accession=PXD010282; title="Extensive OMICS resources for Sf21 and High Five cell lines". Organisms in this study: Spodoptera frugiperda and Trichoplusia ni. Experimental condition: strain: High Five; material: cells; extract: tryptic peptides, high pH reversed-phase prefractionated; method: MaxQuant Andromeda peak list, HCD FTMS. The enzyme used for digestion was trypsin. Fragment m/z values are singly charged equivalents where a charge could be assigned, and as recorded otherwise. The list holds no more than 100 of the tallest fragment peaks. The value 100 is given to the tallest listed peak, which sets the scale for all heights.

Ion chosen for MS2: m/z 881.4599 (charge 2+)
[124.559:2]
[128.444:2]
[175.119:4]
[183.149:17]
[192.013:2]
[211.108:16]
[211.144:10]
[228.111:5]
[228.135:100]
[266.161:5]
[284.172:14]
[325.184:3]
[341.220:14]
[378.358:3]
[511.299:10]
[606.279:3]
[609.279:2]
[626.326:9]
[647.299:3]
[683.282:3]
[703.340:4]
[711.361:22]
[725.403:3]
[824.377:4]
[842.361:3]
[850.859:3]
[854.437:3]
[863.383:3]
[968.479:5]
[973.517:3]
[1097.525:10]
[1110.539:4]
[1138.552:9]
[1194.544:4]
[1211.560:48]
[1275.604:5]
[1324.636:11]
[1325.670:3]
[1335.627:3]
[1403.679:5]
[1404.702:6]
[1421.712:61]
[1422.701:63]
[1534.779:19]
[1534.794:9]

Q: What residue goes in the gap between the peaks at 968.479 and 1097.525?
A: A residue mass of 129.043, that of glutamate (E), matches the observed gap of 129.046.

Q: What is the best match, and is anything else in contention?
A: VQLPINENEVDNIHK [0.99]

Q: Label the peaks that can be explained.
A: 183.149 internal LP-CO; 211.108 b2-NH3; 211.144 internal LP; 228.135 b2; 266.161 y2-H2O; 284.172 y2; 325.184 internal PIN; 341.220 b3; 511.299 y4; 606.279 y10²⁺; 626.326 y5; 711.361 y12²⁺; 725.403 y6; 854.437 y7; 968.479 y8; 1097.525 y9; 1194.544 y10-NH3; 1211.560 y10; 1324.636 y11; 1403.679 y12-H2O; 1404.702 y12-NH3; 1421.712 y12; 1534.779 y13

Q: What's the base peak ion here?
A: Peak at m/z 228.135, assigned b2: the first 2 residues (VQ), charge 1+.